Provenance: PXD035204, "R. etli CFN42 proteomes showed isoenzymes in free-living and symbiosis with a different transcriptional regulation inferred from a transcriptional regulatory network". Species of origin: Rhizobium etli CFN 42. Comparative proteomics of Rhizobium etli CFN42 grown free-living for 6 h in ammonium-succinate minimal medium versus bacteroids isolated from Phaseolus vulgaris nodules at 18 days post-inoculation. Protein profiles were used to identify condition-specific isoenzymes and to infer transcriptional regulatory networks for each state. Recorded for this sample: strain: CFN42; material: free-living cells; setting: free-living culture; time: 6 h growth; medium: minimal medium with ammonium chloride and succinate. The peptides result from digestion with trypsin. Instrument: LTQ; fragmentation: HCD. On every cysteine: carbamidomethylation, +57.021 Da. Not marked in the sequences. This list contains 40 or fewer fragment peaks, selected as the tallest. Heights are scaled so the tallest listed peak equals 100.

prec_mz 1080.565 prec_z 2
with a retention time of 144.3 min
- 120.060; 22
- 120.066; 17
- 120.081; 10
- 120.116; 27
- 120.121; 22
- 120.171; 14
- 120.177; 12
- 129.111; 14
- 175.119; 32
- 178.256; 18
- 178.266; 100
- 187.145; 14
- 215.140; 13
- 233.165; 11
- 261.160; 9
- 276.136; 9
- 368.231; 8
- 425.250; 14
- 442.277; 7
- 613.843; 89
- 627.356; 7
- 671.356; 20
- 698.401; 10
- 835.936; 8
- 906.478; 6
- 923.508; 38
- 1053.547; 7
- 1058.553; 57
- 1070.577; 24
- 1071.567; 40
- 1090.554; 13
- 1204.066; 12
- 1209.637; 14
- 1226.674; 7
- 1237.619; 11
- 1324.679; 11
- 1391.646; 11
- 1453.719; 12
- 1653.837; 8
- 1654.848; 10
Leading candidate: TIFQSLEDRFPQAGQGPLR (confidence 0.99)
Modified residues: none | Formula: C96H150N28O29 | Calculated monoisotopic mass: 2159.1124 Da | Matched intensity: 57% | Bond coverage: 10 of 18 | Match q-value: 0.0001 | Species: Rhizobium etli | Measured neutral mass: 2159.115 Da | Order not fixed by the main ion series: T1-I2, F3-Q4, S5-E7, P11-Q12, G14-Q15, G16-L18
Annotation:
- 175.119: y1
- 442.277: y4
- 627.356: y6
- 698.401: y7
- 923.508: y9
- 1070.577: y10
- 1226.674: y11
- 613.843: y11²⁺
- 671.356: y12²⁺
- 835.936: y15²⁺
- 215.140: b2
- 1090.554: b9
- 1237.619: b10
- 368.231: y3-NH3
- 425.250: y4-NH3
- 906.478: y9-NH3
- 1053.547: y10-NH3
- 1324.679: y12-NH3
- 1453.719: y13-NH3
- 1653.837: y15-NH3
- 187.145: a2
- 1071.567: p-H2O²⁺
- 233.165: IF-CO internal
- 261.160: IF internal
- 276.136: FQ internal
- 120.081: F immonium
- 1654.848: y15-NH3 13C